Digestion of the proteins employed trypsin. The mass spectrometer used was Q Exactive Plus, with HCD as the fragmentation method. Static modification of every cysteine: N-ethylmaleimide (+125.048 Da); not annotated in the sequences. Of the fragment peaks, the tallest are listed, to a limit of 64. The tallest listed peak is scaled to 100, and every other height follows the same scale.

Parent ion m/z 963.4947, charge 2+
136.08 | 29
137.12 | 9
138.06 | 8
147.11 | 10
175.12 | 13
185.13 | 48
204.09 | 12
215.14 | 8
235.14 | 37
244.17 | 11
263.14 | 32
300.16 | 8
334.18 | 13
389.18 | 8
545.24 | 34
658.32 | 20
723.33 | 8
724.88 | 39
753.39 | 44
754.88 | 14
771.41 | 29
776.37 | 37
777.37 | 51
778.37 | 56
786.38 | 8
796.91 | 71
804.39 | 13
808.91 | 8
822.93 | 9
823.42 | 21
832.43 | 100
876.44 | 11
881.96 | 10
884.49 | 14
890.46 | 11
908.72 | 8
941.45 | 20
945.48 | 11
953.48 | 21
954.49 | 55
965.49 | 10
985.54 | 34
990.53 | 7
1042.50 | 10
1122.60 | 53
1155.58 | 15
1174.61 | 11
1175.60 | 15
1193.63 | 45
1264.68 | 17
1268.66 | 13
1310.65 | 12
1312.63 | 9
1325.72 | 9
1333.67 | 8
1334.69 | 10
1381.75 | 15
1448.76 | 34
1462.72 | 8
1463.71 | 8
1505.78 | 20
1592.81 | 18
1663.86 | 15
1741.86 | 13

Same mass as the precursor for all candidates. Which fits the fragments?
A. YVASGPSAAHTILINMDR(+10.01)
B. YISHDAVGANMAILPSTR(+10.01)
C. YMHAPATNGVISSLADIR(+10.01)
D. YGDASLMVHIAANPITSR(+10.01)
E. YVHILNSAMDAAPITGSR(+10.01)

Option A: YVASGPSAAHTILINMDR(+10.01).

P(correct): 99%
Fragment annotation: 136.08 (immonium Y) | 185.13 (y1) | 215.14 (internal TI) | 235.14 (a2) | 263.14 (b2) | 300.16 (y2) | 334.18 (b3) | 545.24 (y4) | 658.32 (y5) | 724.88 (y13++) | 753.39 (y14++) | 771.41 (y6) | 786.38 (b9-H2O) | 796.91 (y15++) | 804.39 (b9) | 823.42 (y16-H2O++) | 832.43 (y16++) | 881.96 (y17++) | 884.49 (y7) | 941.45 (b10) | 954.49 (p-H2O++) | 985.54 (y8) | 1042.50 (b11) | 1122.60 (y9) | 1155.58 (b12) | 1193.63 (y10) | 1264.68 (y11) | 1268.66 (b13) | 1334.69 (y12-NH3) | 1381.75 (b14) | 1448.76 (y13) | 1505.78 (y14) | 1592.81 (y15) | 1663.86 (y16) | 1741.86 (b17)